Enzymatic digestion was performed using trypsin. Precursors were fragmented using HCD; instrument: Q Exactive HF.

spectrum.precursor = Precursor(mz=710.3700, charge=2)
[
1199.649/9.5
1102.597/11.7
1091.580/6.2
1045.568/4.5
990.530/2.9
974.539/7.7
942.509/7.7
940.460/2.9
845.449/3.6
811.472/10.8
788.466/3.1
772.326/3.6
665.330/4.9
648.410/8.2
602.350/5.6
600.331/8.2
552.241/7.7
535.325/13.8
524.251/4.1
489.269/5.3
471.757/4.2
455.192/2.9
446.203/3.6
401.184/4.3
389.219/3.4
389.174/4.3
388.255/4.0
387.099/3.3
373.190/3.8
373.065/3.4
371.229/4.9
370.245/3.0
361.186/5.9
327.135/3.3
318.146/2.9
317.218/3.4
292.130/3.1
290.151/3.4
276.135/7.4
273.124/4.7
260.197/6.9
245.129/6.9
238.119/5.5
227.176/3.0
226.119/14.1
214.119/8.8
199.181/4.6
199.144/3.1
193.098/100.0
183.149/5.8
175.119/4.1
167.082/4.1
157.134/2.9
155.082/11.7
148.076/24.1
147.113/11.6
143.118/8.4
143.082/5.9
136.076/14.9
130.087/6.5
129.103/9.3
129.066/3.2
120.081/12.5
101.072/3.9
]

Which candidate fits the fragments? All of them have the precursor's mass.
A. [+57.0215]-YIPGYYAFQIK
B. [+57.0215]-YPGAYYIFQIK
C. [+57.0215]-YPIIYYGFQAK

B, i.e. [+57.0215]-YPGAYYIFQIK. The number of matched b and y ions is 6 for A, 14 for B and 5 for C.

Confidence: 0.85
Identified fragments: 101.072: imm Q | 120.081: imm F | 129.066: internal-GA | 129.103: y1-H2O | 130.087: y1-NH3 | 136.076: imm Y | 147.113: y1 | 155.082: internal-PG | 193.098: a1 | 226.119: internal-PGA | 260.197: y2 | 276.135: internal-FQ | 290.151: a2 | 292.130: internal-GAY | 318.146: b2 | 327.135: internal-YY | 370.245: y3-H2O | 371.229: y3-NH3 | 388.255: y3 | 389.219: internal-IFQ | 446.203: b4 | 455.192: internal-GAYY | 535.325: y4 | 600.331: y10^2+ | 648.410: y5 | 665.330: internal-PGAYYI | 772.326: b6 | 811.472: y6 | 974.539: y7 | 1045.568: y8 | 1102.597: y9 | 1199.649: y10